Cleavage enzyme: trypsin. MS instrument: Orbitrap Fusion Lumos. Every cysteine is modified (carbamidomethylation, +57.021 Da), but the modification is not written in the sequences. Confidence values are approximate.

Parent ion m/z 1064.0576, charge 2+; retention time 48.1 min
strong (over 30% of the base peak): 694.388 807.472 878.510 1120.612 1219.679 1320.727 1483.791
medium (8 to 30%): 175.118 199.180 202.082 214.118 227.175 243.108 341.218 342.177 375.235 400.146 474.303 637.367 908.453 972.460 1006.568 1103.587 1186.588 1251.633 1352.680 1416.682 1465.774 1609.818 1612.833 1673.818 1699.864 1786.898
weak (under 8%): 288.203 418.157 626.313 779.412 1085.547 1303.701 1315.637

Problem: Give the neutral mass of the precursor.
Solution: 2126.101 Da. Working: subtract the proton mass 1.00728 from the m/z, then multiply by 2.

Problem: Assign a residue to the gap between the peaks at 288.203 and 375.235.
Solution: The gap comes to 87.032. The residue that fits is serine (S), residue mass 87.032.

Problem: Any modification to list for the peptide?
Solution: No modifications to list.

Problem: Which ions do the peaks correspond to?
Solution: y1 (175.118); y2 (288.203); y3 (375.235); y4 (474.303); y5 (637.367); y6 (694.388); y7 (807.472); y8 (878.510); y9 (1006.568); y10 (1120.612); y11 (1219.679); y12 (1320.727); y13 (1483.791); y14 (1612.833); y15 (1699.864); y16 (1786.898); b2 (227.175); b3 (341.218); y10-NH3 (1103.587); y12-NH3 (1303.701); y13-H2O (1465.774); b6-H2O (626.313); a2 (199.180); NS internal (202.082); NQ internal (243.108); NSSE internal (418.157)

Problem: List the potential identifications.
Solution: LLNSSEYTVNQALGYVSLR (99%)
Likely interfering peptide: VNQIGSLTETLEAIEM(ox)AHR, 2+, precursor 1064.54. Ions: b2 (214.118); b3 (342.177); y8 (972.460); y9 (1085.547); y10 (1186.588); y11 (1315.637); y12 (1416.682); y15 (1673.818)